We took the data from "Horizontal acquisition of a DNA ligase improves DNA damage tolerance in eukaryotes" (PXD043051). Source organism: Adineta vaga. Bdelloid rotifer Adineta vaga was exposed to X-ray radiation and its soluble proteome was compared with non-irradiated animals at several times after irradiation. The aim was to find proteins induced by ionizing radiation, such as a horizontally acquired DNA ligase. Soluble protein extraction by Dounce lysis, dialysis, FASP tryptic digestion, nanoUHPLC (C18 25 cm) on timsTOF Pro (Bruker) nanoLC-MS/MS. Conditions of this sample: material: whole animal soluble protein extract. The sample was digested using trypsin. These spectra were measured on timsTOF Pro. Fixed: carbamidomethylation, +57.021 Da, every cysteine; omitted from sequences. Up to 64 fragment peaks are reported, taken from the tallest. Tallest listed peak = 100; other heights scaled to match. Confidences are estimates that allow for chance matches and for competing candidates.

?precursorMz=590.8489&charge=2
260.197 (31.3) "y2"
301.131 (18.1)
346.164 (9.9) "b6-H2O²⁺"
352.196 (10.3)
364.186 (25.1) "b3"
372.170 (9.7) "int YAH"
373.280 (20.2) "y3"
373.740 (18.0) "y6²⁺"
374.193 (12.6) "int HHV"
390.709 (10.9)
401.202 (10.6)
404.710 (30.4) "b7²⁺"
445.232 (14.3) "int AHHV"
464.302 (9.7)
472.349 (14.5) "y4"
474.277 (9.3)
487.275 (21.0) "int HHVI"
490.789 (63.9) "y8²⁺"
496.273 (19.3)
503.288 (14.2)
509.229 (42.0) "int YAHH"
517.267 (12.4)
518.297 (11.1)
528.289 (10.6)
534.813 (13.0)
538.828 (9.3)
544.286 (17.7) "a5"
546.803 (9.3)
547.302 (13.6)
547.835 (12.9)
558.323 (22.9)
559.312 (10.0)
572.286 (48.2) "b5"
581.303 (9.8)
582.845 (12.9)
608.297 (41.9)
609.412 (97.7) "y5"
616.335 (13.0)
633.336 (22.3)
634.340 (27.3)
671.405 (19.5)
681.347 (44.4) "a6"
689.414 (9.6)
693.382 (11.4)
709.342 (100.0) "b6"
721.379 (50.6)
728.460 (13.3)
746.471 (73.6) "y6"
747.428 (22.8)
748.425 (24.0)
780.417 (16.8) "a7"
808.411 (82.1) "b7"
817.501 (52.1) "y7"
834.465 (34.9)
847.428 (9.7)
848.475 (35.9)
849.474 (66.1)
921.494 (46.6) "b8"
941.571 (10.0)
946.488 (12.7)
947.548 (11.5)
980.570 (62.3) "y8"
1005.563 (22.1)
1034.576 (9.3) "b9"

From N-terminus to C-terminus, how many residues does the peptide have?
It contains 10 residues.

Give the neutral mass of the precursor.
Take the m/z, subtract 1.00728, multiply what remains by 2, and you get 1179.683 Da.

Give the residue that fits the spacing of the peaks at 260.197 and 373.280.
They sit 113.083 apart, and that matches leucine or isoleucine (L/I) (residue mass 113.084).

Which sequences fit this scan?
1. SLYAHHVIIK	99%

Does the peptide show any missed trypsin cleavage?
The peptide contains none.

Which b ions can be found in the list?
b3, b5, b6, b7, b8 and b9.

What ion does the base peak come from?
Identity of m/z 709.342: b6 - the first 6 residues (SLYAHH), charge 1+.

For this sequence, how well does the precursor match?
The m/z calculates to 590.8455, so the error is +5.8 ppm.